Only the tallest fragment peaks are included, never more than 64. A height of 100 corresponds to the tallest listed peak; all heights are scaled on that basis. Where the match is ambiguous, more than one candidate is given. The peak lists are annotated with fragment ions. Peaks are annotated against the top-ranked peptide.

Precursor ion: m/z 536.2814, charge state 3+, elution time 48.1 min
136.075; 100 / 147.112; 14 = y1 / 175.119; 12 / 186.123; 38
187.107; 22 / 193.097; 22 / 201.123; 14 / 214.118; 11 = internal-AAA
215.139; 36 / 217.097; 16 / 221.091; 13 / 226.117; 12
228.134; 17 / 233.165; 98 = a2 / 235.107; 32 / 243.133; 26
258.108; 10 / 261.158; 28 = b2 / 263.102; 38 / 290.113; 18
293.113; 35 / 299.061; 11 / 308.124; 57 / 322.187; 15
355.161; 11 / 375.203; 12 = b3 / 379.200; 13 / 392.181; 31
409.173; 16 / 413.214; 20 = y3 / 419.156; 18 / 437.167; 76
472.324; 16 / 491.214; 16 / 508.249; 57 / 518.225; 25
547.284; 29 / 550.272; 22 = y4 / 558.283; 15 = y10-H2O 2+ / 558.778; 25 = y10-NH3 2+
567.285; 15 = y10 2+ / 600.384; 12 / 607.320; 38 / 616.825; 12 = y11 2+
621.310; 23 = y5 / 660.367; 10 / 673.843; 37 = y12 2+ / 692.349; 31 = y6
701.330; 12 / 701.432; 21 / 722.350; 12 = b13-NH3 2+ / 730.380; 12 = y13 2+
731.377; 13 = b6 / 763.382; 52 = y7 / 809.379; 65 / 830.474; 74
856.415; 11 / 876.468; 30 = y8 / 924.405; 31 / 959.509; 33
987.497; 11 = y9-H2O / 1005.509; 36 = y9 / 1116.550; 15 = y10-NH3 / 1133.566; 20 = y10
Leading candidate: FLNVQELAAAHHEK
Conf.: 99%
Share of listed intensity explained: 33%; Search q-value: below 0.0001; Protein: Spectrin alpha chain, erythrocytic 1 (SPTA1, P02549); Residues: 1695-1708; Measured neutral mass: 1605.822 Da

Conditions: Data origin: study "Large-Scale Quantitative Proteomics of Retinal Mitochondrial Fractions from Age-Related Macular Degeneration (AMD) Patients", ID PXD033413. This one is from Homo sapiens. Conditions of this sample: material: retinal pigment epithelium, organelle-enriched fraction; clinical group: early AMD (Minnesota Grading System stage 2). The proteins were cleaved with trypsin. The measurements were made on Orbitrap Fusion Lumos.